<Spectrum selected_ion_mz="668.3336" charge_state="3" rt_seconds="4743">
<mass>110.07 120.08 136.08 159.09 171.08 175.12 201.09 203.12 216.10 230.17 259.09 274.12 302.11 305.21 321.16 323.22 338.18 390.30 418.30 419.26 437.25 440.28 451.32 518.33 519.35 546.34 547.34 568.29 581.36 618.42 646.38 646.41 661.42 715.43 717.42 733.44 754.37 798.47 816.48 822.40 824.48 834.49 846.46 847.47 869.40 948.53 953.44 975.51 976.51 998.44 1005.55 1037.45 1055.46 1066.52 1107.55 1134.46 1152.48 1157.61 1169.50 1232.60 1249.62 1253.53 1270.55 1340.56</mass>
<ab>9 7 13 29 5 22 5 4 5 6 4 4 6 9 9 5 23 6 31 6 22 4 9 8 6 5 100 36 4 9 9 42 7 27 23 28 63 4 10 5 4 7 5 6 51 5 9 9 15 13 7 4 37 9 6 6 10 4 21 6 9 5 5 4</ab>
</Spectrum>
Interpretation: [TMTpro]-LEVSTNGEDWMVYR, very high, 99%
Monoisotopic mass: 2001.9791 Da
Explained intensity: 77%
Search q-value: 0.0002
Protein match: Neuropilin-2 (Nrp2, O35276)
Residues: 363-376
Species: Rattus norvegicus
Fragment annotation: 136.08 is imm(Y); 159.09 is imm(W); 175.12 is y_1; 216.10 is int TN; 274.12 is int DW-CO; 302.11 is int DW; 305.21 is tag ion; 321.16 is y_2-NH3; 338.18 is y_2; 390.30 is a_1; 418.30 is b_1; 437.25 is y_3; 519.35 is a_2; 547.34 is b_2; 568.29 is y_4; 618.42 is a_3; 646.41 is b_3; 715.43 is b_4-H2O; 733.44 is b_4; 754.37 is y_5; 816.48 is b_5-H2O; 834.49 is b_5; 869.40 is y_6; 948.53 is b_6; 998.44 is y_7; 1005.55 is b_7; 1037.45 is y_8-H2O; 1055.46 is y_8; 1152.48 is y_9-NH3; 1169.50 is y_9; 1232.60 is b_9-NH3; 1249.62 is b_9; 1253.53 is y_10-NH3; 1270.55 is y_10; 1340.56 is y_11-NH3

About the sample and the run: This sample is of Rattus norvegicus origin. Conditions of this sample: material: hippocampus; time: young adult (8 weeks old at start); tmt mix: ethanol gavage and water gavage rats; fraction: 21. Digestion protease: trypsin. Instrument of acquisition: Q Exactive HF.